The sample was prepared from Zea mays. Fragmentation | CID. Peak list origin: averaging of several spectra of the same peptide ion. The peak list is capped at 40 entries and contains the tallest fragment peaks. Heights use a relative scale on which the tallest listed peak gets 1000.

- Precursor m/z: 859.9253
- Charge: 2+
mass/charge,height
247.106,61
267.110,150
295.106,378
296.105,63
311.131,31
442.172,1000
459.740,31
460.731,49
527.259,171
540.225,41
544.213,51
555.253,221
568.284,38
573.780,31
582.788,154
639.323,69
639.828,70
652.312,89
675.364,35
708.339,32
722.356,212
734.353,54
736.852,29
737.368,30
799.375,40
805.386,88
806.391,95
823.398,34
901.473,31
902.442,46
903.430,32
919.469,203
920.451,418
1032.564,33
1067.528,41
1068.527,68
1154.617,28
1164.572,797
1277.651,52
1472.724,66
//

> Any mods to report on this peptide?
None.

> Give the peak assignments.
- 247.106: y2
- 267.110: a2
- 295.106: b2
- 296.105: b2 iso1
- 311.131: internal YF
- 442.172: b3
- 460.731: y9²⁺
- 527.259: a4
- 555.253: b4
- 568.284: y5
- 573.780: y11-H2O²⁺
- 582.788: y11²⁺
- 639.323: y12²⁺
- 639.828: y12²⁺ iso1
- 652.312: b5
- 722.356: y7
- 736.852: b13²⁺
- 799.375: b6
- 805.386: y8-H2O
- 823.398: y8
- 902.442: y9-H2O
- 920.451: y9
- 1067.528: y10
- 1164.572: y11
- 1277.651: y12
- 1472.724: b13

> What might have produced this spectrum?
1) MYFIPFPTPGHALPM - 99%

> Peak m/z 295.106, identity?
mz=295.106; ion=b2; description=the first 2 residues (MY), charge 1+

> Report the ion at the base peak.
Assignment for m/z 442.172: b3, i.e. the first 3 residues (MYF), charge 1+.

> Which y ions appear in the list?
y2, y5, y7, y8, y9, y10, y11 and y12.